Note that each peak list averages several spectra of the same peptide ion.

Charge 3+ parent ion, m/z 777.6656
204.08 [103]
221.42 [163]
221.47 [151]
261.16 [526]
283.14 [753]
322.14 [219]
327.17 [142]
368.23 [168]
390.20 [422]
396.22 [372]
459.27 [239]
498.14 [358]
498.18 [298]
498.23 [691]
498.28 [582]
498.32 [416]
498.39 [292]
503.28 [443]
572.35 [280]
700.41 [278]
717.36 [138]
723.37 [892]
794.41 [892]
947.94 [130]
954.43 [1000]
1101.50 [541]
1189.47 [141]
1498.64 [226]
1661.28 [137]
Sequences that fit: {"SAYPGQITS(+79.97)NMFC(+57.02)AGYLEGGK": "moderate, 65%", "SAYPGQIT(+79.97)SNMFC(+57.02)AGYLEGGK": "very low, 25%"}
Ions assigned, taking the likeliest candidate:
204.08 [103] "?"
221.42 [163] "?"
221.47 [151] "?"
261.16 [526] "y3+"
283.14 [753] "internal-PGQ"
322.14 [219] "b3+"
327.17 [142] "?"
368.23 [168] "?"
390.20 [422] "y4+"
396.22 [372] "internal-PGQI"
459.27 [239] "?"
498.14 [358] "?"
498.18 [298] "?"
498.23 [691] "?"
498.28 [582] "?"
498.32 [416] "?"
498.39 [292] "?"
503.28 [443] "y5+"
572.35 [280] "?"
700.41 [278] "?"
717.36 [138] "b7+"
723.37 [892] "y7+"
794.41 [892] "y8+"
947.94 [130] "?"
954.43 [1000] "y9+"
1101.50 [541] "y10+"
1189.47 [141] "?"
1498.64 [226] "?"
1661.28 [137] "?"

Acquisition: The sample was sourced from Escherichia coli. How were the ions fragmented? By HCD.